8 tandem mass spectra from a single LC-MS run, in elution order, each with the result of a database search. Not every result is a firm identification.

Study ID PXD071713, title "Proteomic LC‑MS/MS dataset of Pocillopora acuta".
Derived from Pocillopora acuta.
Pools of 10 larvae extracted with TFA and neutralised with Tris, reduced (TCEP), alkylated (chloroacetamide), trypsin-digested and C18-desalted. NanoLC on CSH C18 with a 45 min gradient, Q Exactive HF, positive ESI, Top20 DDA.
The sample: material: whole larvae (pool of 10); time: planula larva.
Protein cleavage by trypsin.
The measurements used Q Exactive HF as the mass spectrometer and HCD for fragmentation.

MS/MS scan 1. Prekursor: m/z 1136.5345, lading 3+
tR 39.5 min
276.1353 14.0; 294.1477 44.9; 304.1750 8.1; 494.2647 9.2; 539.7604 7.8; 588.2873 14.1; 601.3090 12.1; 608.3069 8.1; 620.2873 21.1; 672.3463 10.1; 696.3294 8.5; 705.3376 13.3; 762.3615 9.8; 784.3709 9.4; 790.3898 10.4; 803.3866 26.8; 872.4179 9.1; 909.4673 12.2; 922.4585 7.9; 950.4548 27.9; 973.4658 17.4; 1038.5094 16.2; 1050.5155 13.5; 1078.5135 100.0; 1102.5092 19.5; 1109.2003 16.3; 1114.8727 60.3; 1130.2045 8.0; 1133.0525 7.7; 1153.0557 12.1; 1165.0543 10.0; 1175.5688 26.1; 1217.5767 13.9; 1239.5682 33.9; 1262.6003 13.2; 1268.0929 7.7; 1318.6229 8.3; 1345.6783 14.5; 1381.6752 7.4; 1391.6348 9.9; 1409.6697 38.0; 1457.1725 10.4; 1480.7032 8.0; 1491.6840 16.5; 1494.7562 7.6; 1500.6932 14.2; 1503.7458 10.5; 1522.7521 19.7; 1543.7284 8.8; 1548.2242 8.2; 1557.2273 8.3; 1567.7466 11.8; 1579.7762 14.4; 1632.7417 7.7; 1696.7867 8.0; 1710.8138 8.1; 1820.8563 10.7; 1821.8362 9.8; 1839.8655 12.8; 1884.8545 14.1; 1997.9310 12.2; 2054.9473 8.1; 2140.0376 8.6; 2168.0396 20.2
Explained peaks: 276.1353 = y2-H2O, 294.1477 = y2, 304.1750 = b2, 494.2647 = y4, 539.7604 = b9++, 588.2873 = b10++, 601.3090 = b5, 608.3069 = y5, 620.2873 = y10++, 672.3463 = b6, 696.3294 = b12-H2O++, 705.3376 = b12++, 784.3709 = y14++, 790.3898 = b14++, 803.3866 = b7, 872.4179 = y7, 909.4673 = y8-CH4SO, 922.4585 = a8, 950.4548 = b8, 973.4658 = y8, 1038.5094 = y9-CH4SO, 1050.5155 = a9, 1078.5135 = b9, 1102.5092 = y9, 1114.8727 = prec-CH4SO+++, 1130.2045 = prec-H2O+++, 1133.0525 = y21-CH4SO++, 1153.0557 = b21++, 1165.0543 = y21++, 1175.5688 = b10, 1217.5767 = b22++, 1239.5682 = y10, 1262.6003 = b11, 1268.0929 = b23++, 1318.6229 = b24++, 1345.6783 = y12-CH4SO, 1381.6752 = a12, 1409.6697 = b12, 1457.1725 = b26++, 1480.7032 = y13, 1491.6840 = b27-H2O++, 1494.7562 = a13, 1500.6932 = b27++, 1503.7458 = y14-CH4SO, 1522.7521 = b13, 1548.2242 = b28-H2O++, 1557.2273 = b28++, 1567.7466 = y14, 1579.7762 = b14, 1696.7867 = y15, 1710.8138 = b15, 1820.8563 = y17-CH4SO, 1821.8362 = b16-H2O, 1839.8655 = b16, 1884.8545 = y17, 1997.9310 = b18, 2054.9473 = b19, 2140.0376 = a20, 2168.0396 = b20
Possible sequences:
1) FRAPEAMFQPSFLGMESAGIHETTYNSIM(+15.99)K with an M+1 precursor (firm, 99%)

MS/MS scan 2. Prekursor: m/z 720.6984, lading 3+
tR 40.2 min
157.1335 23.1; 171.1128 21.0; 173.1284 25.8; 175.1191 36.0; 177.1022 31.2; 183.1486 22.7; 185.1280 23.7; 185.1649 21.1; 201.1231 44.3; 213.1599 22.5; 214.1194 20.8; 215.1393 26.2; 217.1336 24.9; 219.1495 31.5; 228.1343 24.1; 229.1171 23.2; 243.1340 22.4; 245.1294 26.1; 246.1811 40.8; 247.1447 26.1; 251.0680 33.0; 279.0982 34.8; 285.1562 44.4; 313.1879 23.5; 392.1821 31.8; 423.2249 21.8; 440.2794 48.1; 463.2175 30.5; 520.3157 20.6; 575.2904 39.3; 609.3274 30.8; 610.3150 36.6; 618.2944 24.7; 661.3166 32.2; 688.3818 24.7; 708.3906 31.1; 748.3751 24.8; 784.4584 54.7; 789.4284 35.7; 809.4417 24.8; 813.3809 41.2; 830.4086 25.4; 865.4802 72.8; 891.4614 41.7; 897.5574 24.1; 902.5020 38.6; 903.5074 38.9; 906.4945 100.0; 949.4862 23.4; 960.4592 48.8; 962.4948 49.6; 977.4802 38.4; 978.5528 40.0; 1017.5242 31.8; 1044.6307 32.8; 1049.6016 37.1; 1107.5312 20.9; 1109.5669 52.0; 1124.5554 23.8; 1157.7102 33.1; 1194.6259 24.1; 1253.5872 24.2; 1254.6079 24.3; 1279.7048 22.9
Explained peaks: 246.1811 = y2, 463.2175 = int(VFTD), 609.3274 = y5, 618.2944 = b10-H2O++, 661.3166 = int(PTVFTD), 708.3906 = y6, 809.4417 = y7, 813.3809 = b7-NH3, 830.4086 = b7, 906.4945 = y8, 949.4862 = a8, 960.4592 = b8-NH3, 977.4802 = b8, 1017.5242 = y9-H2O, 1107.5312 = b9-NH3, 1124.5554 = b9, 1253.5872 = b10
Possible sequences:
1) QLDRPGYFFEPTVFTDVK with an M+1 precursor (good, 90%)

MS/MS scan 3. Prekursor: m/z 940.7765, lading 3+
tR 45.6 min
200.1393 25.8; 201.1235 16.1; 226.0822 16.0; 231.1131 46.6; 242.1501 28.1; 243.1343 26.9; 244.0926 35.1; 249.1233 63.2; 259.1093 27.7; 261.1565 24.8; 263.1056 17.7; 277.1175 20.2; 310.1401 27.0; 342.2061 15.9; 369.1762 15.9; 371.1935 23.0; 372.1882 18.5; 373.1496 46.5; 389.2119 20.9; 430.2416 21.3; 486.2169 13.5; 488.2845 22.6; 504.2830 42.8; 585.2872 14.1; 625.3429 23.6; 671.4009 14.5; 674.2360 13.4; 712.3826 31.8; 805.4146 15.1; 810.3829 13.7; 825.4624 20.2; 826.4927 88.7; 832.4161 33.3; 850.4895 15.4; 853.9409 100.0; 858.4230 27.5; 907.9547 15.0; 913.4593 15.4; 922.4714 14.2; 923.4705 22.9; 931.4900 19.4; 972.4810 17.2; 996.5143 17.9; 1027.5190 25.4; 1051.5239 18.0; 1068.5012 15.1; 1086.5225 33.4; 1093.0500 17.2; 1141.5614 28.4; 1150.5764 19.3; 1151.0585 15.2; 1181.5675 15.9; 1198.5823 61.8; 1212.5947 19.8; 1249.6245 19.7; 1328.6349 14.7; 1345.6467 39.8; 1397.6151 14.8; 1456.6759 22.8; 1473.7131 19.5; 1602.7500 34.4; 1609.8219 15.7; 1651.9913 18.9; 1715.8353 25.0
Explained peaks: 201.1235 = int(LS), 226.0822 = int(NE-H2O), 242.1501 = int(GAL), 243.1343 = int(LE), 244.0926 = int(NE), 249.1233 = a2, 259.1093 = b2-H2O, 261.1565 = y2, 277.1175 = b2, 342.2061 = int(LEV), 371.1935 = int(LEQ), 372.1882 = y3-NH3, 373.1496 = b3-H2O, 389.2119 = y3, 488.2845 = y4, 625.3429 = y5, 674.2360 = b6-H2O, 712.3826 = y6, 825.4624 = y7, 858.4230 = y15++, 907.9547 = y16++, 922.4714 = y8-H2O, 923.4705 = y8-NH3, 972.4810 = y17++, 1027.5190 = y9, 1093.0500 = y20++, 1141.5614 = y10, 1150.5764 = y21++, 1181.5675 = y11-NH3, 1198.5823 = y11, 1328.6349 = y12-NH3, 1345.6467 = y12, 1456.6759 = b13-H2O, 1473.7131 = y13, 1602.7500 = y14, 1715.8353 = y15
Possible sequences:
1) EFNEDGALEVLEQFGNSDLSHVQNK with an M+1 precursor (firm, 99%)

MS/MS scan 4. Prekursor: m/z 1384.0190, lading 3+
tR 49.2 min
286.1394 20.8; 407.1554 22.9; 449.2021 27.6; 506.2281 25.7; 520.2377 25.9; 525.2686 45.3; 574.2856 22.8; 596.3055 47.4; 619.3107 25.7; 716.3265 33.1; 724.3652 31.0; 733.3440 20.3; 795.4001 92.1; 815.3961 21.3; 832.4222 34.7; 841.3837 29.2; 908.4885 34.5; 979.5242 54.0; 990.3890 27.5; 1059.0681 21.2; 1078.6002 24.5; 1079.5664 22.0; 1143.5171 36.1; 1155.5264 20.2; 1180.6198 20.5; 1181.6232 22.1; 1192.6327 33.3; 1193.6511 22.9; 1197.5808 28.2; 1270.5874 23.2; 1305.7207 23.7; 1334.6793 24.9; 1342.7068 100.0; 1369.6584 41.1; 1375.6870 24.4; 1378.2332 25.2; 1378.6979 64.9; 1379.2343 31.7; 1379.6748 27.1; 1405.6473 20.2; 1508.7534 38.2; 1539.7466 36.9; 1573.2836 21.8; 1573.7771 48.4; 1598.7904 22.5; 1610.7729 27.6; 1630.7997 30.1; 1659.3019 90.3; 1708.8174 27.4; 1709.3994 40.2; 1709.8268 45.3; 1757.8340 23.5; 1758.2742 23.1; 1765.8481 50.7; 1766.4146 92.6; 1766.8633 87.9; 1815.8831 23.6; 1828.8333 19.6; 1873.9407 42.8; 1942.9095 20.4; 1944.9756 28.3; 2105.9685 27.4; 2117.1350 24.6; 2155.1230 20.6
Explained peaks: 286.1394 = int(GID), 449.2021 = b4, 520.2377 = b5, 525.2686 = y5, 596.3055 = y6, 619.3107 = b6, 716.3265 = b7-NH3, 724.3652 = y7, 733.3440 = b7, 795.4001 = y8, 815.3961 = b8-NH3, 832.4222 = b8, 908.4885 = y9, 979.5242 = y10, 1059.0681 = y20++, 1078.6002 = y11, 1143.5171 = b22-NH3++, 1180.6198 = y22++, 1192.6327 = y12, 1305.7207 = y13, 1342.7068 = y25++, 1378.2332 = y26++, 1508.7534 = y29++, 1573.2836 = y30++, 1573.7771 = y30++ isotope, 1630.7997 = y31++, 1659.3019 = y32++, 1765.8481 = y34++, 2117.1350 = y20
Possible sequences:
1) YGIDAVNVGDEGGFAPNIQDNREGLELLNVAIAQAGYTGK with an M+1 precursor (firm, 98%)

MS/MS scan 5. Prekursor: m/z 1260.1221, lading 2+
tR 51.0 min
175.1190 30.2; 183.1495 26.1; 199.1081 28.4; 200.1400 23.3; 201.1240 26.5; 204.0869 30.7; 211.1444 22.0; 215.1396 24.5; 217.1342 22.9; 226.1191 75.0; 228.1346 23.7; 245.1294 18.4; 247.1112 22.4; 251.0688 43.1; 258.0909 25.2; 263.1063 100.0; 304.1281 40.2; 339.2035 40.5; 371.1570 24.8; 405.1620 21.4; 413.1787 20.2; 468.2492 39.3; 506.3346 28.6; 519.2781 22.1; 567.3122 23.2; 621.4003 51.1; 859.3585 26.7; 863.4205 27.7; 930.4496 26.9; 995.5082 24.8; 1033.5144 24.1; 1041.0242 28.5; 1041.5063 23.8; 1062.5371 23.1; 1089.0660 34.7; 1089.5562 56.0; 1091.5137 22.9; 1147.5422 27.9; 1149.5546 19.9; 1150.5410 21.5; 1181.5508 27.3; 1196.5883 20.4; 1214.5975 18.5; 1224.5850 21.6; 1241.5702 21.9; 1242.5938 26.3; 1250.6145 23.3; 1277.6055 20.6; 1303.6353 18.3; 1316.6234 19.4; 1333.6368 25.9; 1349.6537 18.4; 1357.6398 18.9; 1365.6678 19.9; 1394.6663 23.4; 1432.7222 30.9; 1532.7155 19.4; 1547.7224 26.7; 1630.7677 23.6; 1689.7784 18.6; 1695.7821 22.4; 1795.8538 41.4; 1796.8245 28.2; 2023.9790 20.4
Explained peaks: 519.2781 = y5, 863.4205 = y8, 1033.5144 = y10, 1250.6145 = prec-H2O++, 1316.6234 = y13-NH3, 1333.6368 = y13, 1432.7222 = y14, 1547.7224 = y15, 1795.8538 = y17, 2023.9790 = y19
Possible sequences:
1) GVPQIEVTFDVDANGIMNVSAVDK with an M+1 precursor (tentative, 40%)
2) GVPQ(+0.98)IEVTFDVDANGIMNVSAVDK (speculative, 30%)
The extra dalton could be deamidation or an isotope peak.

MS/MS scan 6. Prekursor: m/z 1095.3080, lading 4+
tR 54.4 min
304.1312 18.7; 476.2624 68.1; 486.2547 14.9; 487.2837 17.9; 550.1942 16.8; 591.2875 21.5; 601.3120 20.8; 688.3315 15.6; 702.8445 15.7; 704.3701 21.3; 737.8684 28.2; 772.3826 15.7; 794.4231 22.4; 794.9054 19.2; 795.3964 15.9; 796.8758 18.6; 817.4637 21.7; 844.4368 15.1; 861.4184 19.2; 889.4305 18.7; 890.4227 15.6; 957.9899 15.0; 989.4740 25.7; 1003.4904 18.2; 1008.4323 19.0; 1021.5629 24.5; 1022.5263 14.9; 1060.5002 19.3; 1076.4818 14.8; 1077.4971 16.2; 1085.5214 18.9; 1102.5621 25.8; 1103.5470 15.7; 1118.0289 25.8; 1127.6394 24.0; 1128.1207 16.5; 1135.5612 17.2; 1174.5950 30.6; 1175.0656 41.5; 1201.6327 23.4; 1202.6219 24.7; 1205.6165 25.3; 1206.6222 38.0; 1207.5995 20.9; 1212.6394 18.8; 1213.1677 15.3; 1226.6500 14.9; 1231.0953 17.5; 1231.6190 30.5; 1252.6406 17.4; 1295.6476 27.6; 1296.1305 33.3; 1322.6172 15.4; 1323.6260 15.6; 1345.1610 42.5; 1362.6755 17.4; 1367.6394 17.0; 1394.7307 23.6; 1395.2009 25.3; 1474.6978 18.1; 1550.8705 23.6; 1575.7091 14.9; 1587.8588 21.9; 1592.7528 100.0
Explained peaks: 476.2624 = y4, 591.2875 = y5, 601.3120 = b11++, 704.3701 = y6, 737.8684 = b14++, 796.8758 = y14++, 817.4637 = y7, 861.4184 = b8, 889.4305 = y16++, 957.9899 = b18++, 989.4740 = b9, 1021.5629 = y9, 1060.5002 = y19++, 1085.5214 = b10-NH3, 1102.5621 = b10, 1118.0289 = y20++, 1201.6327 = b11, 1206.6222 = y11, 1231.0953 = y22++, 1295.6476 = y23++, 1345.1610 = y24++, 1474.6978 = b14, 1575.7091 = y14-NH3, 1592.7528 = y14
Possible sequences:
1) VKQVM(+15.99)DSGQLVSDALVVELIDDNLGKPEC(+57.02)ANGFLLDGFPR with an M+3 precursor (fair, 80%)
2) VKQVM(+15.99)DSGQLVSDALVVELIDDN(+0.98)LGKPEC(+57.02)ANGFLLDGFPR with an M+2 precursor (speculative, 10%)
The extra dalton could be deamidation or an isotope peak.

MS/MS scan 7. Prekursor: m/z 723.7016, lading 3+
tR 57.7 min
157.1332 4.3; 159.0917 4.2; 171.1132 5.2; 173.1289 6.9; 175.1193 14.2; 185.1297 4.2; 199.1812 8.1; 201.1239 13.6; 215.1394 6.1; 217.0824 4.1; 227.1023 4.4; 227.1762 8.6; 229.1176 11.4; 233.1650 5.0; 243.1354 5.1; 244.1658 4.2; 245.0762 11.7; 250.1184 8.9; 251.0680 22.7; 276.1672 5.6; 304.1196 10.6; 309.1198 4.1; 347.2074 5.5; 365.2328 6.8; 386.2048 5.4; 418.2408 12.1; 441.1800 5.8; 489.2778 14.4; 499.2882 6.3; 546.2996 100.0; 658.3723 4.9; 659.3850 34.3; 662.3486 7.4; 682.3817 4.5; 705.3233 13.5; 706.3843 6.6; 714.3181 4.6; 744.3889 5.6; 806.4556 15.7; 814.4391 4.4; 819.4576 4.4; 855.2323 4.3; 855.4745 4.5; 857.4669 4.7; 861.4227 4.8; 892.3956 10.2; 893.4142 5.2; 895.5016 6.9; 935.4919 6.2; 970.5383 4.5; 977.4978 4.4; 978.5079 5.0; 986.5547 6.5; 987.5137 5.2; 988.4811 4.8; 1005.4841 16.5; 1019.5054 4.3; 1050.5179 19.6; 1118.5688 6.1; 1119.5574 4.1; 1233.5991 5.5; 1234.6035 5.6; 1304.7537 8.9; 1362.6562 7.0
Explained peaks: 171.1132 = int(IG), 173.1289 = a2, 175.1193 = y1, 199.1812 = int(LI-CO), 201.1239 = b2, 217.0824 = int(DE-CO), 227.1762 = int(LI), 229.1176 = int(DL), 245.0762 = int(DE), 347.2074 = y3, 386.2048 = b4, 418.2408 = y4, 489.2778 = y5, 499.2882 = b5, 546.2996 = y6, 659.3850 = y7, 662.3486 = b6, 806.4556 = y8, 892.3956 = b8, 935.4919 = y9, 977.4978 = a9, 978.5079 = a9 isotope, 988.4811 = b9-NH3, 1005.4841 = b9, 1050.5179 = y10, 1118.5688 = b10, 1233.5991 = b11, 1234.6035 = b11 isotope, 1362.6562 = b12
Possible sequences:
1) VTGQLYDDLIDEFIGAATAR with an M+1 precursor (firm, 99%)

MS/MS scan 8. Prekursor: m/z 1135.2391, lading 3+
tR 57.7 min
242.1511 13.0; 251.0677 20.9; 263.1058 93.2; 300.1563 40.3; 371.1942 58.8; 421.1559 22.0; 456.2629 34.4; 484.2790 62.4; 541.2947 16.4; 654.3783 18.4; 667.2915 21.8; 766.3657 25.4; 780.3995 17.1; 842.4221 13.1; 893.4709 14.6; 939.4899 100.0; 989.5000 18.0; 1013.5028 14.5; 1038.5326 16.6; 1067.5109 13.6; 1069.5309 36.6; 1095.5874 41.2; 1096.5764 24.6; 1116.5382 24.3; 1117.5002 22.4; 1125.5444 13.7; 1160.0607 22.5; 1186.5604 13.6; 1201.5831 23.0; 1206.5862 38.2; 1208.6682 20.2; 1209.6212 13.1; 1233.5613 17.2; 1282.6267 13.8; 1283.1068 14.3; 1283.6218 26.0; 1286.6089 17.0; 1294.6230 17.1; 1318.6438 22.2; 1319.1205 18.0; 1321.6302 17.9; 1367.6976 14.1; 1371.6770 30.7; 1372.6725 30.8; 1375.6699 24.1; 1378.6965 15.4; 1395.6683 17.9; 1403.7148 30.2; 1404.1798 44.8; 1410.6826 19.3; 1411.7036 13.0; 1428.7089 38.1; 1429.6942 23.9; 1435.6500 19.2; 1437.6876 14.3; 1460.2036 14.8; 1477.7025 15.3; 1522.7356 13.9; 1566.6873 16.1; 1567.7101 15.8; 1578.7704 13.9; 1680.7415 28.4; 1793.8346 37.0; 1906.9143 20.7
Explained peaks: 242.1511 = int(GLA), 300.1563 = b3, 371.1942 = b4, 484.2790 = b5, 654.3783 = b7, 667.2915 = y5, 766.3657 = y6, 1067.5109 = y18++, 1069.5309 = y9, 1160.0607 = y20++, 1201.5831 = y21-CH4SO++, 1206.5862 = y10, 1233.5613 = y21++, 1283.1068 = y22++, 1318.6438 = y23++, 1321.6302 = y11, 1435.6500 = y12, 1460.2036 = y26++, 1566.6873 = y13, 1680.7415 = y14, 1793.8346 = y15, 1906.9143 = y16
Possible sequences:
1) ADIALIGLAVM(+15.99)GQNLILNMNDHGFVVC(+57.02)AFNR with an M+1 precursor (fair, 75%)
2) ADIALIGLAVM(+15.99)GQ(+0.98)NLILNMNDHGFVVC(+57.02)AFNR (speculative, 15%)
3) ADIALIGLAVM(+15.99)GQN(+0.98)LILNMNDHGFVVC(+57.02)AFNR (speculative, 10%)
The extra dalton could be deamidation or an isotope peak.